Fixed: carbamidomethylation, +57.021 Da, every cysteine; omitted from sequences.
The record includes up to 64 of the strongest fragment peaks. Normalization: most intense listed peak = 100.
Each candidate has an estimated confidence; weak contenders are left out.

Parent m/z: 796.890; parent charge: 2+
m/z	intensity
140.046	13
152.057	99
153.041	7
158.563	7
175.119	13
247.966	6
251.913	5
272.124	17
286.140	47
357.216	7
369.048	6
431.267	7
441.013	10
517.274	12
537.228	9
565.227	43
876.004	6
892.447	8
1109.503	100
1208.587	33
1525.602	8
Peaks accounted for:
175.119,y1
272.124,internal-GDV
286.140,b3
517.274,y4
892.447,y7
1109.503,y9
1208.587,y10
Top candidate: IGDVVGCFLDLNDR - strong
Monoisotopic mass: 1591.7664 Da
Explained intensity: 50%
Cleavages seen: 6 of 13
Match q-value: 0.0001
Observed mass: 1591.765 Da
Residues whose order the peaks leave open: I1-D3, G6-C7, F8-D10, L11-D13

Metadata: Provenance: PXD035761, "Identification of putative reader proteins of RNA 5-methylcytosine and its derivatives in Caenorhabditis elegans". Derived from Caenorhabditis elegans. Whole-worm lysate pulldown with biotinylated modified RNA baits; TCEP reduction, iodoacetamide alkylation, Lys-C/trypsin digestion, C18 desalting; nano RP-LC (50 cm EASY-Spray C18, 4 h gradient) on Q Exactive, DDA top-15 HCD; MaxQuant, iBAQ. Sample details: material: whole worm lysate, RNA bait pulldown; time: gravid adult; medium: NGM plates with E. coli HB101. Cleavage enzyme: trypsin. MS instrument: Q Exactive. Where isotope peaks gave a fragment's charge, it was converted to its singly charged m/z.